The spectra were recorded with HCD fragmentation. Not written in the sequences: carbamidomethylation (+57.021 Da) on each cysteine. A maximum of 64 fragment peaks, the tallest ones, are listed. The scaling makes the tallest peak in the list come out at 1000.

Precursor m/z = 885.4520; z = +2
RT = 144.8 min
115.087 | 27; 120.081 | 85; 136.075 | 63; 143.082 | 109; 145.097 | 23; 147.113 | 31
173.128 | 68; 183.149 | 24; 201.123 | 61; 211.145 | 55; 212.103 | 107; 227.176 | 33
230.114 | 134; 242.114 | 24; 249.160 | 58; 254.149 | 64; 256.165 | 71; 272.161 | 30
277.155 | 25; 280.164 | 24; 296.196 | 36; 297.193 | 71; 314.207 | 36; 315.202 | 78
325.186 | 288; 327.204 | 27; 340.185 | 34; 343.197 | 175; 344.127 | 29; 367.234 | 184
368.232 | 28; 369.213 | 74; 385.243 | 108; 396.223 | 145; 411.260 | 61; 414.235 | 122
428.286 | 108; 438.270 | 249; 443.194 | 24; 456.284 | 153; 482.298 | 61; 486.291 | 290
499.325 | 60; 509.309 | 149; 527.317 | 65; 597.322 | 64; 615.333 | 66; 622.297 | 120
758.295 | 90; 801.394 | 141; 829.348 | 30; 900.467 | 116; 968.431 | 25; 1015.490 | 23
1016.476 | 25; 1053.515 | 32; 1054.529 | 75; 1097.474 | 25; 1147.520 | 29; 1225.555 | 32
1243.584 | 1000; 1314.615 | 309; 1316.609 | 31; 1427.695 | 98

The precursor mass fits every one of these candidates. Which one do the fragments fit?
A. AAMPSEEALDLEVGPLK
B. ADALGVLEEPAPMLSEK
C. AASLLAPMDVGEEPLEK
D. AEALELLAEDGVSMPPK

Option C. Count of matched b and y ions: 2 for A, 1 for B, 15 for C and 1 for D.

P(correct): 0.99
Fragment annotation: y11 1243.584, y12 1314.615, y4 486.291, b4-H2O 325.186, b5-H2O 438.270, b4 343.197, b5 456.284, b6-H2O 509.309, y7 801.394, b3 230.114, y11^2 622.297, y8 900.467, b2 143.082, internal ASLL 385.243, a5 428.286, b3-H2O 212.103, y13 1427.695, a4 315.202, internal SL-CO 173.128, y5 615.333, b6 527.317, internal ASL-H2O 254.149, y5-H2O 597.322, internal SL 201.123, a6 499.325, internal PL 211.145, internal SLL-H2O 296.196, internal SLL 314.207, internal EPL 340.185, internal LL 227.176, y11-H2O 1225.555, y1 147.113, internal ASL 272.161, internal PMD 344.127, a2 115.087, internal PL-CO 183.149, internal PMDV 443.194, y9 1015.490